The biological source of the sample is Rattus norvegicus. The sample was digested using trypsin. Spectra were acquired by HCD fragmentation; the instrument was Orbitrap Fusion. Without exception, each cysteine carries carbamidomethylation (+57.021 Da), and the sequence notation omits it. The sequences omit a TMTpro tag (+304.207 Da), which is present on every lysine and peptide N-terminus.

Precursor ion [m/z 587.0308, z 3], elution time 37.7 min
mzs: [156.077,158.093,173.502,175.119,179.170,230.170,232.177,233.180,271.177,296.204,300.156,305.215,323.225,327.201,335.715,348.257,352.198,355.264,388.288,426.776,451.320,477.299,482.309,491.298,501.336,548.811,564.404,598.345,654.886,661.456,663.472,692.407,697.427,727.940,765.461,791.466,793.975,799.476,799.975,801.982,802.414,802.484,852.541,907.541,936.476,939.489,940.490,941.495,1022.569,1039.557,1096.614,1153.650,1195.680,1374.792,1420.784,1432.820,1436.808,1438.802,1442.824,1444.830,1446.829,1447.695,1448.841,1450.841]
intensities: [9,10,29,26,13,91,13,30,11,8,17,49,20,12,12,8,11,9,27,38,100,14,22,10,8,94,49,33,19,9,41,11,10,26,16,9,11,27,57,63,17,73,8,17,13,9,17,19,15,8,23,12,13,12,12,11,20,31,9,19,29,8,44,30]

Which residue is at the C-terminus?
Lysine, written K.

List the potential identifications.
#1 KDEDVLK: high

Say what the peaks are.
{"y1": 451.32, "y2": 564.40, "y3": 663.47, "y5": 907.54, "y6": 1022.57, "b2": 852.54, "b2^2": 426.78, "b3^2": 491.30, "b4": 1096.61, "b4^2": 548.81, "b5": 1195.68, "b5^2": 598.35, "b6^2": 654.89, "cleaved tag": 305.22}

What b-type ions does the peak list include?
b2, b3, b4, b5 and b6.

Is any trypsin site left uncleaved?
1, on the C-terminal side of K1.